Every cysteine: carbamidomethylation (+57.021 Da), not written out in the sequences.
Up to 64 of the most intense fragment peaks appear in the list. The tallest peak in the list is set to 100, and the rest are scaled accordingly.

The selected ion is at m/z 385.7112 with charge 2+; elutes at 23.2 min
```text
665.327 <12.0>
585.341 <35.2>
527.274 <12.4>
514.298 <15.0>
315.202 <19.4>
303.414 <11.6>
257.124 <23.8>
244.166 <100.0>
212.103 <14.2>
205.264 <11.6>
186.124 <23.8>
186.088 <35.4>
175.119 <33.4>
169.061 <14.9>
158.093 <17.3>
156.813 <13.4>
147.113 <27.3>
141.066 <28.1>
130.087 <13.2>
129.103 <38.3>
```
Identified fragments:
- y(1), 147.113
- y(2), 244.166
- y(3), 315.202
- y(5), 514.298
- y(6), 585.341
- b(2), 186.088
- b(3), 257.124
- y(1)-H2O, 129.103
- y(1)-NH3, 130.087
- b(2)-NH3, 169.061
- a(2), 158.093
Ranked matches: {"ANAQAAPK": "99%"}
Modifications: none | Formula: C32H55N11O11 | Precursor mass error: -0.5 ppm | Backbone bonds with an ion: 5 of 7 | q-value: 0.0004 | Precursor neutral mass: 769.408 Da

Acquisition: The protease used was trypsin. The spectra come from Q Exactive, and fragmentation was by HCD.